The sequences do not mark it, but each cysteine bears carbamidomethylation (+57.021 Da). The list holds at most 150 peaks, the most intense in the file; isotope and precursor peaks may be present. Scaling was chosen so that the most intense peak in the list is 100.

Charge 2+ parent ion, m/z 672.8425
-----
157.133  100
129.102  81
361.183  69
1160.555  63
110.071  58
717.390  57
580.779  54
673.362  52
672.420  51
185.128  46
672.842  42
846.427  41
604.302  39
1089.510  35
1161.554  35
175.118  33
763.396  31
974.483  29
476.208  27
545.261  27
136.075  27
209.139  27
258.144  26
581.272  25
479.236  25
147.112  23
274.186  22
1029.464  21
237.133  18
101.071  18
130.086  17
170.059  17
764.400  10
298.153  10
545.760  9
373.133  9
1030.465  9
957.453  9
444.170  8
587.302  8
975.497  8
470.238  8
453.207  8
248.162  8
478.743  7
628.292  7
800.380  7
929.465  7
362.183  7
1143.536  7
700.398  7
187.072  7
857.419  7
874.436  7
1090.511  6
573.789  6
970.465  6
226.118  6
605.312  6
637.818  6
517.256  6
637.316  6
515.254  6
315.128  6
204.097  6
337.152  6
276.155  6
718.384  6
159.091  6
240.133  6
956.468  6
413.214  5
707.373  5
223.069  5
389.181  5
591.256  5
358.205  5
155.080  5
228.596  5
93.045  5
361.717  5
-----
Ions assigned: immonium Q 101.07, a2 157.13, y1 175.12, b2 185.13, internal AD 187.07, internal ADQ 315.13, y3 361.18, y3 iso1 362.18, internal DQE 373.13, internal ADQE 444.17, y4 476.21, y8-H2O^2+ 478.74, y8-NH3^2+ 479.24, y9^2+ 545.26, y9^2+ iso1 545.76, y10^2+ 580.78, y5 604.30, b6 628.29, y11^2+ 637.32, y11^2+ iso1 637.82, parent^2+ 672.84, y6 717.39, y7 846.43, y8-H2O 956.47, y8-NH3 957.45, y8 974.48, y9 1089.51, y9 iso1 1090.51, y10-NH3 1143.54, y10 1160.56, y10 iso1 1161.55
Candidates:
- AIADQEIKDGER - almost certain
Mods: none
Precursor error: +1.7 ppm
Explained intensity: 54%
Backbone bonds with an ion: 10 of 11
Measured neutral mass: 1343.670 Da
Stretches of unproven order: G10-E11

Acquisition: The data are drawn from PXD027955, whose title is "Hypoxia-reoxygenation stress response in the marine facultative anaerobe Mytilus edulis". Origin (species): Mytilus edulis. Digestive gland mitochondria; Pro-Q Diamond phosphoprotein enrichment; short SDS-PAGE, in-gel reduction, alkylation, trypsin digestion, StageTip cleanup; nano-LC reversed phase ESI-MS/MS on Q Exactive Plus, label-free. Digestion enzyme: trypsin.